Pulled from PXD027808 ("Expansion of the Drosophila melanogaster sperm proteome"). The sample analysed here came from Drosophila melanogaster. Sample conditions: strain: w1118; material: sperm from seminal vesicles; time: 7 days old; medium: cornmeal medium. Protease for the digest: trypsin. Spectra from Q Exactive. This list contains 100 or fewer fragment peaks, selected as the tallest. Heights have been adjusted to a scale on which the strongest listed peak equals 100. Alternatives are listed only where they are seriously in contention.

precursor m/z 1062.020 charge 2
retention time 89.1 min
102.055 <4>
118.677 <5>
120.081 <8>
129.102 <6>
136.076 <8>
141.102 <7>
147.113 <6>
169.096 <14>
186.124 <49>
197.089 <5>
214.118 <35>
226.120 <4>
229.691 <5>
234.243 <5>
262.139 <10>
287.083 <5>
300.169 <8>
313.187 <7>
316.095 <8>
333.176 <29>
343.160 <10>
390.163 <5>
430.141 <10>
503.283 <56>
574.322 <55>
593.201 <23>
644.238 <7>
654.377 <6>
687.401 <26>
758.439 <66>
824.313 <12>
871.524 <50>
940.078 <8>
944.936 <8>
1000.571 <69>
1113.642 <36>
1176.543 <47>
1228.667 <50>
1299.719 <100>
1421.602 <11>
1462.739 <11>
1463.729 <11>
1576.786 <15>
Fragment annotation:
147.113: y(1)+
262.139: y(2)+
333.176: y(3)+
503.283: y(5)+
574.322: y(6)+
687.401: y(7)+
758.439: y(8)+
871.524: y(9)+
1000.571: y(10)+
1113.642: y(11)+
1228.667: y(12)+
1299.719: y(13)+
214.118: b(2)+
343.160: b(3)+
824.313: b(7)+
129.102: y(1)-H2O+
197.089: b(2)-NH3+
644.238: b(6)-NH3+
186.124: a(2)+
313.187: internal ALAG
102.055: imm. E
136.076: imm. Y
Top candidate: NVEGM(+15.99)NYADIEIALAGLADK (0.99)
Modified residues: oxidation on M5 | Chemical formula: C91H147N23O33S | Monoisotopic mass: 2122.0252 Da | Backbone bonds with an ion: 14 of 19 | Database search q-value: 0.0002 | Protein match: Dihydrolipoyllysine-residue succinyltransferase component of 2-oxoglutarate dehydrogenase complex, mitochondrial (Dlst, Q9VGQ1) | Location: 349-368 | Neutral mass: 2122.025 Da | Stretches of unproven order: N1-V2, G4-Y7, G16-L17